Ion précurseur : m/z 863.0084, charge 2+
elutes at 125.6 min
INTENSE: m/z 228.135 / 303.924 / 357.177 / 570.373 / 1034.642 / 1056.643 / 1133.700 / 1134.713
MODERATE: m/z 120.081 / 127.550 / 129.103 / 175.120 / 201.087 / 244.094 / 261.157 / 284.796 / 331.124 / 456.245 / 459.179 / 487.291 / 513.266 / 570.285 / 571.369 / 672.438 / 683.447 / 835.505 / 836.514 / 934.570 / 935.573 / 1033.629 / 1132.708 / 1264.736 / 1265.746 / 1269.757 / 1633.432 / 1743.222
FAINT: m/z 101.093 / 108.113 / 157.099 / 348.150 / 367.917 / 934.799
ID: (+43.01)-IAEVGGVPYLLPLVNK
How sure: probable, 90%
Close rivals: none close
Chemical formula: C81H133N19O22
Calculated monoisotopic mass: 1723.9873 Da
Intensity explained: 35%
Backbone bonds with an ion: 9 of 15
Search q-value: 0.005
Observed mass: 1724.002 Da
Residues whose order the peaks leave open: P8-L10, L11-V14, N15-K16
Ions assigned: a1 129.103, b1 157.099, b2 228.135, y2 261.157, b3 357.177, b4 456.245, int PYLL 487.291, b5 513.266, b6 570.285, y6 683.447, y9 1056.643, y12 1269.757

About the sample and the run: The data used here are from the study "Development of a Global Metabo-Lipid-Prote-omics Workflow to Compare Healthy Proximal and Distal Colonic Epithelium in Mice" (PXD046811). Organism of origin: Mus musculus. Digest: trypsin. The mass spectrometer used was Q Exactive HF-X, with HCD as the fragmentation method.